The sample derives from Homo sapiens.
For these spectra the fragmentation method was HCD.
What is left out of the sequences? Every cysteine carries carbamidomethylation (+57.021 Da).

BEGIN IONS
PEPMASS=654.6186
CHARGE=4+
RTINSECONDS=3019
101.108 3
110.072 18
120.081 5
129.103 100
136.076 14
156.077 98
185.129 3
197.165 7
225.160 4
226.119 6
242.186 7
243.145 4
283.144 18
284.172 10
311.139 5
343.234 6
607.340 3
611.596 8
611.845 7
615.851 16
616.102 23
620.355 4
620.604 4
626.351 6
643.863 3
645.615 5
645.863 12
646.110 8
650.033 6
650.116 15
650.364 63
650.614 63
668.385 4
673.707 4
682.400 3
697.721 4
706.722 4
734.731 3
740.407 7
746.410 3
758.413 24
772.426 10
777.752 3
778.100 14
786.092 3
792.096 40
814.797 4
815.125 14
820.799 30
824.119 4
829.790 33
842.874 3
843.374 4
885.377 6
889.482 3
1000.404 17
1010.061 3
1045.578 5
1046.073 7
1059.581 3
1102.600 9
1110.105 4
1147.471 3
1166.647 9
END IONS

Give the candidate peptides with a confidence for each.
KLTPQGQRDLDRIAGQVAAANKKH (very high)

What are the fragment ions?
156.077 (y1), 284.172 (y2), 668.385 (y6), 682.400 (y13 2+), 758.413 (y21 3+), 792.096 (y22 3+), 829.790 (y23 3+), 242.186 (b2), 343.234 (b3), 889.482 (b16 2+), 626.351 (b17 3+), 650.033 (b18 3+), 1010.061 (b19 2+), 673.707 (b19 3+), 1045.578 (b20 2+), 1102.600 (b21 2+), 1166.647 (b22 2+), 778.100 (b22 3+), 820.799 (b23 3+), 225.160 (b2-NH3), 101.108 (a1), 650.116 (precursor-H2O 4+), 650.364 (precursor-NH3 4+), 185.129 (internal IA), 226.119 (internal PQ), 243.145 (internal NK), 110.072 (immonium H), 650.614 (precursor-NH3 4+ iso1), 1046.073 (b20 2+ iso1)

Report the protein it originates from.
Small ribosomal subunit protein eS19 (RPS19, P39019), residues 122 to 145.